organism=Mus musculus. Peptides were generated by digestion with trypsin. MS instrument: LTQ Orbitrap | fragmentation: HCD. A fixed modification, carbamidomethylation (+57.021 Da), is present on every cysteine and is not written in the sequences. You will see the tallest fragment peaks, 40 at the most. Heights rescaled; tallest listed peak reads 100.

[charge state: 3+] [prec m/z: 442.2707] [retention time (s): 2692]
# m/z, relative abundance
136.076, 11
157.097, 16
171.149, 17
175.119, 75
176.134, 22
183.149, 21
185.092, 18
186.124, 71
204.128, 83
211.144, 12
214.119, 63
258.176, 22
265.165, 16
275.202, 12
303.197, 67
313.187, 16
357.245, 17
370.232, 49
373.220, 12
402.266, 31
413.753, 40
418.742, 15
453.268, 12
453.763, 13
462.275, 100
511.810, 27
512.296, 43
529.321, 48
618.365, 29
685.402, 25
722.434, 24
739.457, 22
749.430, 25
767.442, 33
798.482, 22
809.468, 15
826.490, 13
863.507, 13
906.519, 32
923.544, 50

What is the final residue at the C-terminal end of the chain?
The residue is arginine (R).

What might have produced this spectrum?
(+32.06)-GNVVPSPLPTRR, probability 0.90

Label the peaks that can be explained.
* 157.10 = int. PS-CO
* 175.12 = y1
* 176.13 = a2
* 183.15 = int. PL-CO
* 185.09 = int. PS
* 186.12 = int. NV-CO
* 204.13 = b2
* 211.14 = int. PL
* 214.12 = int. NV
* 265.17 = y4(2+)
* 275.20 = a3
* 303.20 = b3
* 313.19 = int. NVV
* 370.23 = y6(2+)
* 402.27 = b4
* 413.75 = y7(2+)
* 453.27 = y8-H2O(2+)
* 453.76 = y8-NH3(2+)
* 462.28 = y8(2+)
* 511.81 = y9(2+)
* 512.30 = y4-NH3
* 529.32 = y4
* 618.37 = y11(2+)
* 722.43 = y6-NH3
* 739.46 = y6
* 809.47 = y7-NH3
* 826.49 = y7
* 906.52 = y8-NH3
* 923.54 = y8